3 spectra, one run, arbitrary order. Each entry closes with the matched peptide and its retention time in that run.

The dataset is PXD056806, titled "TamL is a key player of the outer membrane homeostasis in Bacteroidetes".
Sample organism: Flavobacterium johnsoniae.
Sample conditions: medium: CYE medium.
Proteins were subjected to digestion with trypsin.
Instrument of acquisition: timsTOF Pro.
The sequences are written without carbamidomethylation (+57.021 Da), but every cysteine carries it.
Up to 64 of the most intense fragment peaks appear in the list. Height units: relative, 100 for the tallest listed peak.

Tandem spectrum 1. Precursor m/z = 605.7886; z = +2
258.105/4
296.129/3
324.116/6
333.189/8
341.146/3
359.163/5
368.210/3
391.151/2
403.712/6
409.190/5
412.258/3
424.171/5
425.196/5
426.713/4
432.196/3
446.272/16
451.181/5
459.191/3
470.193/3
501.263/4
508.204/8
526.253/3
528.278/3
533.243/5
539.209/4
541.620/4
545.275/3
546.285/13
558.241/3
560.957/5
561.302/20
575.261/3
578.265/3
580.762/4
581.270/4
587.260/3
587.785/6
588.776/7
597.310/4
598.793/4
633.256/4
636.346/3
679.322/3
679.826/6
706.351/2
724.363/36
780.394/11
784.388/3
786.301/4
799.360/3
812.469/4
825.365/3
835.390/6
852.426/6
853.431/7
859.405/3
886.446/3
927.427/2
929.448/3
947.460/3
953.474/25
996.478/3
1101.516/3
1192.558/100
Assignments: b2 258.11, y3 333.19, b3-H2O 341.15, b3 359.16, y7²⁺ 426.71, y4 446.27, b4-NH3 470.19, int TQYD 508.20, y9-NH3²⁺ 533.24, y5 561.30, b5-NH3 633.26, y6-H2O 706.35, y6 724.36, y7-NH3 835.39, y7 852.43, y8 953.47
Match: QETQYDLTGR [secure]
Retention time: 70.8 min

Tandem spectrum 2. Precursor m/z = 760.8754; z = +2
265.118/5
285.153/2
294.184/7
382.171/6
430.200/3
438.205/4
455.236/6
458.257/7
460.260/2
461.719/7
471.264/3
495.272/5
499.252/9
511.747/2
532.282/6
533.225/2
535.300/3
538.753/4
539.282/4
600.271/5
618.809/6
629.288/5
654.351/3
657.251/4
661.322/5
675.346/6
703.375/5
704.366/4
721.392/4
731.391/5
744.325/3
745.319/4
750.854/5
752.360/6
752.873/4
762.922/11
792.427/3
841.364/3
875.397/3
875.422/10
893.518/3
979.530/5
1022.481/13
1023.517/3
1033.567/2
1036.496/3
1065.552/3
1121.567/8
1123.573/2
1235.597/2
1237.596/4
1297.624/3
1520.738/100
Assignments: int GIN 285.15, b4-H2O 382.17, b5 499.25, y8²⁺ 511.75, y4 532.28, b6-NH3 629.29, y5 661.32, b7-NH3 744.33, prec-NH3²⁺ 752.36, y7 875.42, y8 1022.48, y9 1121.57, y10 1235.60, prec 1520.74
Match: DGINVFDVQ(+0.98)KDNR [probable]
Retention time: 54.9 min

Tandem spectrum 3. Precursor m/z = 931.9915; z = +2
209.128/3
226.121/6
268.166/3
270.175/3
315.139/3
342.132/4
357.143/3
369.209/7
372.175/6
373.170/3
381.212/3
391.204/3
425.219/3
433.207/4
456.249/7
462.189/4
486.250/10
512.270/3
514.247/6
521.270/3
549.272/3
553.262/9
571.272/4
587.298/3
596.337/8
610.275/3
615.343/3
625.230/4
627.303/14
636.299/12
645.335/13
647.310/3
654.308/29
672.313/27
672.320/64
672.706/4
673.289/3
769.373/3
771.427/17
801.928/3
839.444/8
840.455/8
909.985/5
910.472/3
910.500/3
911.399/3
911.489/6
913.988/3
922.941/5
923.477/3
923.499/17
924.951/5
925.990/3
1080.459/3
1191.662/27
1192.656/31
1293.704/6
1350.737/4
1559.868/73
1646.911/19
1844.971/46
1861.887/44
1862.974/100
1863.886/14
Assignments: int PLG 268.17, y4 512.27, b5 514.25, b6-H2O 553.26, b6 571.27, y11²⁺ 596.34, y5-NH3 610.28, y5 627.30, b7-H2O 654.31, b7 672.32, b8 769.37, y15-H2O²⁺ 771.43, y7 839.44, y8 910.50, prec-NH3²⁺ 923.48, y11 1191.66, y11 13C 1192.66, y15 1559.87, y16 1646.91, prec 1862.97
Match: SESPLGTPALALVDTYTK [secure]
Retention time: 77.2 min